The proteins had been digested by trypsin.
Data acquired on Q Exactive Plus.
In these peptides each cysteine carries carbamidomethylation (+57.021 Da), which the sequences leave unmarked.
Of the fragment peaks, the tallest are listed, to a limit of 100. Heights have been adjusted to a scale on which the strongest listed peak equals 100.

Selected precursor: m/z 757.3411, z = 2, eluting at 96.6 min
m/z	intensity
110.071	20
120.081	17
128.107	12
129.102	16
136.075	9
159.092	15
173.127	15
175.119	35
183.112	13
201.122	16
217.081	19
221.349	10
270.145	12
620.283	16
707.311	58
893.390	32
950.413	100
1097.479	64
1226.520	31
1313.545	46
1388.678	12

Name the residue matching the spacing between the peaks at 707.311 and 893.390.
Taking the difference yields 186.079, in agreement with tryptophan (W), residue mass 186.079.

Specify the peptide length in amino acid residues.
Length: 13 residues.

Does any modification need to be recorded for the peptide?
No, nothing to report.

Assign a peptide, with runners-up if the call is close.
VTSEFGWSANMER, probability 99%

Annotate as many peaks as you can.
120.08 → F immonium
159.09 → W immonium
173.13 → a2
175.12 → y1
183.11 → b2-18
201.12 → b2
217.08 → internal-SE
270.15 → b3-18
620.28 → y5
707.31 → y6
893.39 → y7
950.41 → y8
1097.48 → y9
1226.52 → y10
1313.55 → y11

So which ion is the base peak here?
Identity of m/z 950.413: y8 - the last 8 residues (GWSANMER), charge 1+.